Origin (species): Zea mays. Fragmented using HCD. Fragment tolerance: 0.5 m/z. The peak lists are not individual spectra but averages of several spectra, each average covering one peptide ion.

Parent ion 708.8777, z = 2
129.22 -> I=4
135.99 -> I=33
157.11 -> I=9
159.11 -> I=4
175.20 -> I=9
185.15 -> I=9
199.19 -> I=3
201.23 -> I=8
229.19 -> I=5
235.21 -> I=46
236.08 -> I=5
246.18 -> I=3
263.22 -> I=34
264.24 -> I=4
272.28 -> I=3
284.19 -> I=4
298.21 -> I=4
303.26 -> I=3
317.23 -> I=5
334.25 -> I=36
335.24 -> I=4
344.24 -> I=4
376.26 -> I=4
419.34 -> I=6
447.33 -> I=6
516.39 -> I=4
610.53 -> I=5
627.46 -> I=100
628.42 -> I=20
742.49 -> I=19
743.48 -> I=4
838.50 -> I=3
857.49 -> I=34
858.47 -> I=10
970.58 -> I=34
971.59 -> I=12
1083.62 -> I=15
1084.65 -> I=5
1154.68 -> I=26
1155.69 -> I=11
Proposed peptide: YVALLDDPNVAAR (confidence 99%)
Calculated monoisotopic mass: 1415.7409 Da
Explained intensity: 81%
Residues the ladder does not order: Y1-V2, P8-V10
Annotated peaks: y1-H2O at 157.11 | y1 at 175.20 | y2-NH3 at 229.19 | a2 at 235.21 | y2 at 246.18 | b2 at 263.22 | y3 at 317.23 | b3 at 334.25 | a4 at 419.34 | b4 at 447.33 | y6-NH3 at 610.53 | y6 at 627.46 | y6 iso1 at 628.42 | y7 at 742.49 | y7 iso1 at 743.48 | y8 at 857.49 | y8 iso1 at 858.47 | y9 at 970.58 | y9 iso1 at 971.59 | y10 at 1083.62 | y10 iso1 at 1084.65 | y11 at 1154.68 | y11 iso1 at 1155.69